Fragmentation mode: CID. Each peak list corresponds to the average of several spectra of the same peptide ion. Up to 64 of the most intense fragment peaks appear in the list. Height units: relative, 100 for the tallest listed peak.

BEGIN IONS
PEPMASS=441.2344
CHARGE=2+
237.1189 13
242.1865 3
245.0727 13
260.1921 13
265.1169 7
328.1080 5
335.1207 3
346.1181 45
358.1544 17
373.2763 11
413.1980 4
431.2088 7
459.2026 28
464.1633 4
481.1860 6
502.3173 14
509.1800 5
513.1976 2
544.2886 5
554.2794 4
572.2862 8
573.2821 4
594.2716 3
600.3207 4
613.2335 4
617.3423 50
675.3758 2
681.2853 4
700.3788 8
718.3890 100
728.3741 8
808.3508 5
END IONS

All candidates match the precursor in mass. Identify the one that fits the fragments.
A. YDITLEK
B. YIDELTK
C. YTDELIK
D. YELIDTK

C: YTDELIK. Ion types: b and y; matched: 1 for A, 1 for B, 7 for C and 1 for D.

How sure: 0.99
What each peak is: 718.3890 y6, 617.3423 y5, 346.1181 internal-TDE, 459.2026 internal-TDEL, 358.1544 internal-DEL, 502.3173 y4, 260.1921 y2, 237.1189 a2, 245.0727 internal-DE, 373.2763 y3, 700.3788 y6-H2O, 265.1169 b2, 481.1860 a4, 328.1080 internal-TDE-H2O, 509.1800 b4, 600.3207 y5-NH3, 242.1865 y2-H2O